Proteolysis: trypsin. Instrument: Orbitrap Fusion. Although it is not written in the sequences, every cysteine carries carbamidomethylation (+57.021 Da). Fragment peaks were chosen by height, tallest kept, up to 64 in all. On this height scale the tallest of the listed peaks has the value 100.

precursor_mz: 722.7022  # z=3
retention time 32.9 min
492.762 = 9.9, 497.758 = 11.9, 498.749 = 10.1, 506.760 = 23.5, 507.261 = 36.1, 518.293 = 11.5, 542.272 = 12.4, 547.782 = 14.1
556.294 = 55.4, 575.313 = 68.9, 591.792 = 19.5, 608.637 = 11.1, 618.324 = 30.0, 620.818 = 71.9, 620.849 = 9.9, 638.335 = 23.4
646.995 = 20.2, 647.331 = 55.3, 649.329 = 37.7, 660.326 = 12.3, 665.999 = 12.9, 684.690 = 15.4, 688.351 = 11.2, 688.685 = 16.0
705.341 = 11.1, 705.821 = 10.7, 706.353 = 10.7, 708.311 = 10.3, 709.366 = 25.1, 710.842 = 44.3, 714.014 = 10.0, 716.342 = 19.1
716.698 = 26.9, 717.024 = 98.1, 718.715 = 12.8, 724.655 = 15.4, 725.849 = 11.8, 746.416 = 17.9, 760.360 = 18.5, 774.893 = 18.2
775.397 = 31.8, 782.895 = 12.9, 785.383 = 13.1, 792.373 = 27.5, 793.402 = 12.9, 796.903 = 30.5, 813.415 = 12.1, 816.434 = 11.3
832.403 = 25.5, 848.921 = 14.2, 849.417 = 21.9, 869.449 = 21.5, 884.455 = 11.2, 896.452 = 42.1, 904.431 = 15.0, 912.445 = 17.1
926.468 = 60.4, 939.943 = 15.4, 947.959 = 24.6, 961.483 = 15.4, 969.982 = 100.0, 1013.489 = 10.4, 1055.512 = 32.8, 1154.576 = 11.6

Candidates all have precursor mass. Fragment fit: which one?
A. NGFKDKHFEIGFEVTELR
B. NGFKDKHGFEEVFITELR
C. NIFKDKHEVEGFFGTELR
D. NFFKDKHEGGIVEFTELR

C (NIFKDKHEVEGFFGTELR). Ion types: b and y; matched: 4 for A, 2 for B, 18 for C and 2 for D.

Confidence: 99%
Assigned peaks:
  969.98 y(16)^2
  717.02 p-NH3^3
  620.82 b(10)^2
  575.31 y(5)
  926.47 y(8)
  556.29 b(9)^2
  710.84 y(12)^2
  896.45 y(15)^2
  649.33 b(11)^2
  1055.51 y(9)
  775.40 y(13)^2 iso1
  618.32 b(5)
  716.70 p-H2O^3
  832.40 y(14)^2
  506.76 b(8)^2
  869.45 y(7)
  647.00 y(16)^3
  774.89 y(13)^2
  746.42 b(6)
  684.69 y(17)^3
  939.94 b(16)^2
  961.48 y(16)-NH3^2
  547.78 b(9)-NH3^2
  497.76 b(8)-H2O^2
  1154.58 y(10)
  518.29 y(4)